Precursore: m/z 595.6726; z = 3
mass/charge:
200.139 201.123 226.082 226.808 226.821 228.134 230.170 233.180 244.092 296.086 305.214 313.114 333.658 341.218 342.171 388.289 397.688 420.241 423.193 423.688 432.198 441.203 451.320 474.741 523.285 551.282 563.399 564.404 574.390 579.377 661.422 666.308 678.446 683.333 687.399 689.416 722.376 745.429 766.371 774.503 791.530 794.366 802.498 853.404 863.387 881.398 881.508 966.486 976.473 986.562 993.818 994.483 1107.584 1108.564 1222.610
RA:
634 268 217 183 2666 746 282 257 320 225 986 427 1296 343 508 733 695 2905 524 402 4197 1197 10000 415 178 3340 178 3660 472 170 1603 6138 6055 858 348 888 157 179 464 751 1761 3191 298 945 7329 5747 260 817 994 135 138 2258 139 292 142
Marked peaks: 200.139 int IN-CO, 201.123 int SL, 228.134 int IN, 244.092 int DQ, 305.214 whole tag, 341.218 int LIN, 420.241 b1, 451.320 y1, 523.285 a2, 551.282 b2, 564.404 y2, 661.422 y3-NH3, 666.308 b3, 678.446 y3, 766.371 a4, 774.503 y4-NH3, 791.530 y4, 794.366 b4, 853.404 a5, 863.387 b5-H2O, 881.398 b5, 966.486 a6, 976.473 b6-H2O, 994.483 b6
Peptide: (tmtpro)-DMDQSLINLK(tmtpro) (confidence 0.99)
Monoisotopic mass: 1783.9999 Da
Cleavages seen: 9 of 9
Protein match: Polyketide cyclase (Bd3652, Q6MHA0)
Taxon: Bdellovibrio bacteriovorus
Precursor neutral mass: 1783.996 Da

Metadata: The sample under study is from Bdellovibrio bacteriovorus HD100. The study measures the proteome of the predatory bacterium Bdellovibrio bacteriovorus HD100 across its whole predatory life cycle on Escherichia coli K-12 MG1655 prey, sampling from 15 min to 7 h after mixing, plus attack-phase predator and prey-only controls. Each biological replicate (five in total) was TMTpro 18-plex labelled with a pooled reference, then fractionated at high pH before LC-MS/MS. The sample: strain: HD100 and K-12 MG1655; material: cell pellet; genotype: wild type; medium: Ca/HEPES buffer. Enzyme used for proteolysis: trypsin. Data were collected on Orbitrap Fusion Lumos.